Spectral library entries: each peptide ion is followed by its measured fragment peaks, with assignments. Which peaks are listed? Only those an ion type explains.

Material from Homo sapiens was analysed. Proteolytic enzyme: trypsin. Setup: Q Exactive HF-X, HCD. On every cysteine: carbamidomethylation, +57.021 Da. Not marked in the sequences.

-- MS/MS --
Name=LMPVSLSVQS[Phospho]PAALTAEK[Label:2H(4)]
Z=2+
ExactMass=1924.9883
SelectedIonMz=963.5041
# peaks
217.137=32 a2
245.132=25 b2
266.150=28 PVS-H2O internal
284.160=54 PVS internal
351.218=18 y3
397.245=25 PVSL internal
452.266=43 y4
484.276=18 PVSLS internal
565.347=43 y5
636.389=24 y6
792.453=36 y16-H3PO4++
804.477=100 y8
841.446=36 y16++
873.497=25 y9-H3PO4
971.478=27 y9
1001.557=35 y10-H3PO4
1082.512=39 y10-NH3
1100.625=29 y11-H3PO4
1187.663=63 y12-H3PO4
1198.603=26 y11
1285.626=59 y12
1387.773=41 y14-H3PO4
1398.710=20 y13
1485.752=40 y14
1583.886=19 y16-H3PO4
1681.868=17 y16
Probability correct: 0.99

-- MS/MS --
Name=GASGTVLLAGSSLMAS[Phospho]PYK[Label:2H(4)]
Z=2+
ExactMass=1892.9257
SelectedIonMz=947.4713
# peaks
356.156=29 b5-H2O
374.168=17 b5
411.256=26 y3
455.227=50 b6-H2O
473.239=15 b6
480.275=27 y4-H3PO4
551.315=38 y5-H3PO4
568.310=41 b7-H2O
578.252=14 y4
586.320=23 b7
681.395=22 b8-H2O
682.362=17 y6-H3PO4
780.329=16 y6
882.458=14 y8-H3PO4
893.425=17 y7
969.503=20 y9-H3PO4
980.440=13 y8
1026.525=80 y10-H3PO4
1067.482=25 y9
1097.561=100 y11-H3PO4
1124.495=91 y10
1195.538=95 y11
1210.645=71 y12-H3PO4
1308.619=68 y12
1323.728=61 y13-H3PO4
1421.708=60 y13
1520.786=13 y14
Probability correct: 0.99